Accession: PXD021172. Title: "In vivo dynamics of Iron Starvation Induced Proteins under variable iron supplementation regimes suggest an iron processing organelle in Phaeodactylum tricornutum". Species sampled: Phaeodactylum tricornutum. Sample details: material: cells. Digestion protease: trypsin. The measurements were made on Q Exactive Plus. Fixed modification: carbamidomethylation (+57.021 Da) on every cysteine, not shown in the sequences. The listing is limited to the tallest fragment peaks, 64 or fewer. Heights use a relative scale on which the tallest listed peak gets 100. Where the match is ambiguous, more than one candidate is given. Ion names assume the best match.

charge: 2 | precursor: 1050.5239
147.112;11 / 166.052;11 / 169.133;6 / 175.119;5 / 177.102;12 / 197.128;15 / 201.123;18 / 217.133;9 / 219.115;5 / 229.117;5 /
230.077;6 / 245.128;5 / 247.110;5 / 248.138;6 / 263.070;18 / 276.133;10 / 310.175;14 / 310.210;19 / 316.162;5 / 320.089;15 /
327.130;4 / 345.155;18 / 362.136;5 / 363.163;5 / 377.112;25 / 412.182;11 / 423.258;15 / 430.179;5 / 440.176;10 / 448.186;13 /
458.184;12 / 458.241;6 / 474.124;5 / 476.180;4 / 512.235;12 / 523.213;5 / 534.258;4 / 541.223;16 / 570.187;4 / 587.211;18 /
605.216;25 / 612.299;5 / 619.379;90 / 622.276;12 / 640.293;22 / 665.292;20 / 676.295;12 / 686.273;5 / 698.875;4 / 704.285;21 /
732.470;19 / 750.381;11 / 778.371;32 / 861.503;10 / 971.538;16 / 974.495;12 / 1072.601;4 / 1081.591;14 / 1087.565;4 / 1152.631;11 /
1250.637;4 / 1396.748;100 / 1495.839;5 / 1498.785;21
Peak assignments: 147.11 -> y1; 169.13 -> int VP-CO; 197.13 -> int VP; 201.12 -> a2; 217.13 -> int PF-CO; 219.12 -> int M[Oxidation]V-CO; 229.12 -> b2; 230.08 -> int GGD; 245.13 -> int PF; 247.11 -> int M[Oxidation]V; 263.07 -> int DM[Oxidation]; 276.13 -> int FAG; 310.18 -> y2; 310.21 -> int LPV; 316.16 -> int PFA; 320.09 -> int GDM[Oxidation]; 362.14 -> int DM[Oxidation]V; 377.11 -> int GGDM[Oxidation]; 423.26 -> y3; 440.18 -> b5-H2O; 458.18 -> b5; 541.22 -> b6-CH4SO; 587.21 -> b6-H2O; 605.22 -> b6; 619.38 -> y5; 640.29 -> b7-CH4SO; 665.29 -> int PFAGYE; 676.30 -> a7; 686.27 -> b7-H2O; 698.88 -> y12++; 704.29 -> b7; 732.47 -> y6; 861.50 -> y7; 1081.59 -> y9; 1152.63 -> y10; 1396.75 -> y12; 1495.84 -> y13
Top hit: DLGGDM[Oxidation]VPFAGYELPVLYK
Reliability: secure, 99%
Modifications: oxidation on M6; Elemental formula: C98H146N20O29S; Monoisotopic mass: 2099.0285 Da; Error: +2.2 ppm; Share of listed intensity explained: 71%; Bonds covered: 12 of 18; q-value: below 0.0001; Protein: GCVT N-terminal domain-containing protein (PTTT1_LOCUS30450, A0A8J9TFJ6); Protein positions: 50-68; Neutral mass: 2099.033 Da; Residues the ladder does not order: D1-L2, G3-D5, P8-F9, G11-Y12, P15-V16